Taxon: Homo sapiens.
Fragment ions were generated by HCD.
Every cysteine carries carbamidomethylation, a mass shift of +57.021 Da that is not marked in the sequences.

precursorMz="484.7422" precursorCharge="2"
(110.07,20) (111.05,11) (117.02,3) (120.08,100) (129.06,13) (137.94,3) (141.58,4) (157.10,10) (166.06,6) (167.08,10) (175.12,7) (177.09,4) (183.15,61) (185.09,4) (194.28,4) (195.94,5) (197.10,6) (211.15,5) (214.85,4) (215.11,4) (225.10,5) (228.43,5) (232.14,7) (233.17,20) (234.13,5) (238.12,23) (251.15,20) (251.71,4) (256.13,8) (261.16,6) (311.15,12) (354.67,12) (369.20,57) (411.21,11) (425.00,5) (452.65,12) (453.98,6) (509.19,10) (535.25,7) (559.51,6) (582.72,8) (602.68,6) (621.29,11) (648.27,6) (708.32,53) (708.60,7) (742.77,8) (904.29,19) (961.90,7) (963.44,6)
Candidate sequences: {"FLSHDHGR": 0.99}
Mods: none
Molecular formula: C42H61N15O12
Precursor mass error: +7.7 ppm
From protein: Sialidase-2 (NEU2, Q9Y3R4)
Organism: Homo sapiens
Fragment matches:
mz,ion
175.12,y1
232.14,y2
369.20,y3
621.29,y5
311.15,y5^2
708.32,y6
354.67,y6^2
411.21,y7^2
261.16,b2
215.11,y2-NH3
234.13,b4-H2O^2
233.17,a2
197.10,internal SH-CO
225.10,internal SH
110.07,imm(H)
120.08,imm(F)